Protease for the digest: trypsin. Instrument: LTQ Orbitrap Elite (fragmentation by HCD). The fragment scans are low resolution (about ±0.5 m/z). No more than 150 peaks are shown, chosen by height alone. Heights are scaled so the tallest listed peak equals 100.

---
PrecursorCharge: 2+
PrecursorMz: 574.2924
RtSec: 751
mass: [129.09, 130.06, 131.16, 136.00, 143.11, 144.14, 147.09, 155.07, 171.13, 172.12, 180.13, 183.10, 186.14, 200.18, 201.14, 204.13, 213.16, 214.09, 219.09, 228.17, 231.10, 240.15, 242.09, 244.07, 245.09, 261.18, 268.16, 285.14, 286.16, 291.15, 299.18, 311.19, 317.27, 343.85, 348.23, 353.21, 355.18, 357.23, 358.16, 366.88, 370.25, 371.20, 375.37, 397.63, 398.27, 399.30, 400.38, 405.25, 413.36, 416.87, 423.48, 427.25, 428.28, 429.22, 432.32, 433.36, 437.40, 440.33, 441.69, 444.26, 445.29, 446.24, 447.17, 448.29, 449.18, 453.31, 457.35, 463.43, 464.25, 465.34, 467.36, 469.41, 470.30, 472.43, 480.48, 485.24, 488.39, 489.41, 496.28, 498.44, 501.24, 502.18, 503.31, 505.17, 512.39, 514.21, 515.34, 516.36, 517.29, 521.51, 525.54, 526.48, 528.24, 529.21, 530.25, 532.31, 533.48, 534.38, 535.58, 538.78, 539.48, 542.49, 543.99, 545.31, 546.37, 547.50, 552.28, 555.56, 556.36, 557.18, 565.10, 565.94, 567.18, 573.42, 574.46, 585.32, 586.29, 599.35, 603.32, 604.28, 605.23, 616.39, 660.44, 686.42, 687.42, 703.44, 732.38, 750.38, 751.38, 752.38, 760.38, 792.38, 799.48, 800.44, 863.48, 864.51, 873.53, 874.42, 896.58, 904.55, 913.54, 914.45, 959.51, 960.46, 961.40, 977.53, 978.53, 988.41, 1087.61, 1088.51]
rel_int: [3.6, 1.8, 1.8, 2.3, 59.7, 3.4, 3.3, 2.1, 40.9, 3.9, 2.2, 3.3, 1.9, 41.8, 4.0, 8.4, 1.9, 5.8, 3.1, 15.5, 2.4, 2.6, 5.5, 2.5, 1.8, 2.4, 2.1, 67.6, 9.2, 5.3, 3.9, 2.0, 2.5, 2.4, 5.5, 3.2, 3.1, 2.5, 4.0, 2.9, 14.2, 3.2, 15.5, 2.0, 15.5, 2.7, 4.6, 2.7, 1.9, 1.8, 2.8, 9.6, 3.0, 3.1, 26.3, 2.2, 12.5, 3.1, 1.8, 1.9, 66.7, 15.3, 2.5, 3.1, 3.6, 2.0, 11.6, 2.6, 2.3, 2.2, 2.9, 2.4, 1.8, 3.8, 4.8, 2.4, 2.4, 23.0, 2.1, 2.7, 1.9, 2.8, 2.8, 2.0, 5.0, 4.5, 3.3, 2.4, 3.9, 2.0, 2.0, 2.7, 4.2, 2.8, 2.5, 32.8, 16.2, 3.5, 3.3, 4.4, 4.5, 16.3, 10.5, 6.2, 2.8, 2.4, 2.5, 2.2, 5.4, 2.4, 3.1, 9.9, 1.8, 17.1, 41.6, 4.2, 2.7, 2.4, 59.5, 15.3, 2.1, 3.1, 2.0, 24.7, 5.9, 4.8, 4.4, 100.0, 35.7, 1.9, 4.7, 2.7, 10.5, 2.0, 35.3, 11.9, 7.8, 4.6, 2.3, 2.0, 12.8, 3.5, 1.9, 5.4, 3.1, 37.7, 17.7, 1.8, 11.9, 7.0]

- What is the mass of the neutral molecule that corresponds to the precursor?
  1146.570 Da [(m/z − 1.00728) × 2].

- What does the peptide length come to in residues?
  A total of 12 residues.

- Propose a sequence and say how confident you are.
  AVNIM[Oxidation]ASPGSGK
Match confidence: 99%

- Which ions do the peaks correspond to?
  y1-H2O 129.09
a2 143.11
y1 147.09
b2 171.13
y2 204.13
b3-NH3 268.16
b3 285.14
y3 291.15
y4 348.23
a4 370.25
b4 398.27
b4 isotope 399.30
y5-H2O 427.25
y9++ 432.32
y5 445.29
y5 isotope 446.24
y10++ 489.41
a5 517.29
b5-NH3 528.24
y6 532.31
b5 545.31
b5 isotope 546.37
y7-H2O 585.32
b6-NH3 599.35
y7 603.32
y7 isotope 604.28
b6 616.39
b7-NH3 686.42
b7-NH3 isotope 687.42
b7 703.44
y8-H2O 732.38
y8 750.38
y8 isotope 751.38
y9 863.48
y9 isotope 864.51
y10-NH3 960.46
y10-NH3 isotope 961.40
y10 977.53
y10 isotope 978.53

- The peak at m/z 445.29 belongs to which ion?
  The signal at m/z 445.29 is annotated y5: the last 5 residues (PGSGK), charge 1+.

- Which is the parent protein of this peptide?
  Hydrogenase accessory protein HypB (Ccel_3363, B8I1L7, Ruminiclostridium cellulolyticum), residues 31 to 42.

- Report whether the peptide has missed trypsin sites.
  It has none.